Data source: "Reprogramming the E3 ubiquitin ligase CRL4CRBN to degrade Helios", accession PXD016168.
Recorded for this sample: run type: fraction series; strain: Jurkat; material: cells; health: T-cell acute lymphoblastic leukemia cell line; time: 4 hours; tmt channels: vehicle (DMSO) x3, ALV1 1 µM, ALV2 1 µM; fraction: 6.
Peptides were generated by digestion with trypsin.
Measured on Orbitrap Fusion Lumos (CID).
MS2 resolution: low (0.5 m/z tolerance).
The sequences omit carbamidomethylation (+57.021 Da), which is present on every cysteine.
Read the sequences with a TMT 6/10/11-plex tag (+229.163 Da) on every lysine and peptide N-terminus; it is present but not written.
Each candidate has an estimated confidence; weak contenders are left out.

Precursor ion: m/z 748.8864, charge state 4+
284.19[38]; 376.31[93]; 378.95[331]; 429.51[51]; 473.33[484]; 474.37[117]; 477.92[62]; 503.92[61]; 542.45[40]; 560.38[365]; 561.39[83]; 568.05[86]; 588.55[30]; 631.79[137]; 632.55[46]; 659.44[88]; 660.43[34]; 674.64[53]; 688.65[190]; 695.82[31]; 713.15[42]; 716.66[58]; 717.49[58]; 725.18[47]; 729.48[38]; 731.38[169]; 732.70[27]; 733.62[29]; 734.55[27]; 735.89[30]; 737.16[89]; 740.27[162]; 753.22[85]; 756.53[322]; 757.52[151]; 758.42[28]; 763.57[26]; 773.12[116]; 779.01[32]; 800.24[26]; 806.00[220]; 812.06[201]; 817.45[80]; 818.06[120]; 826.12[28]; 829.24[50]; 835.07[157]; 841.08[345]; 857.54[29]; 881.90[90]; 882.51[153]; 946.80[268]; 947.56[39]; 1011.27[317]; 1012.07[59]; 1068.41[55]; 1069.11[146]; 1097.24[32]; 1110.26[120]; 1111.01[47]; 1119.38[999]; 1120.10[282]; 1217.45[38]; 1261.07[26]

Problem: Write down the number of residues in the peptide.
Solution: The peptide is 22 residues long.

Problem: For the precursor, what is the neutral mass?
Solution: M = (m/z − 1.00728) × 4 = 2991.516 Da.

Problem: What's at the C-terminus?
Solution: The residue is lysine (K).

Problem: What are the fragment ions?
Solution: 376.31 -> y1, 378.95 -> y5++, 429.51 -> y6++, 473.33 -> y2, 474.37 -> y2 isotope, 503.92 -> b7++, 560.38 -> y3, 561.39 -> y3 isotope, 568.05 -> b8++, 631.79 -> b9++, 659.44 -> y4, 660.43 -> y4 isotope, 688.65 -> b10++, 753.22 -> b11++, 756.53 -> y5, 757.52 -> y5 isotope, 817.45 -> b12++, 857.54 -> y6, 881.90 -> b13++, 946.80 -> b14++, 1011.27 -> b15++, 1110.26 -> b17-H2O++, 1119.38 -> b17++

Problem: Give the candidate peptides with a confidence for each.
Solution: QLAHQAQQQLEEEEEDTPVSPK
Probability: 0.99
Close rivals: none

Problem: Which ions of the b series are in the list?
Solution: b7, b8, b9, b10, b11, b12, b13, b14, b15 and b17.

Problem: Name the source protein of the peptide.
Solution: Probable ATP-dependent RNA helicase DHX34 (DHX34, Q14147), residues 957 to 978.

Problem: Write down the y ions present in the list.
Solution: y1, y2, y3, y4, y5 and y6.

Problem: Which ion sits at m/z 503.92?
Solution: m/z 503.92 = b7++; the first 7 residues (QLAHQAQ), charge 2+.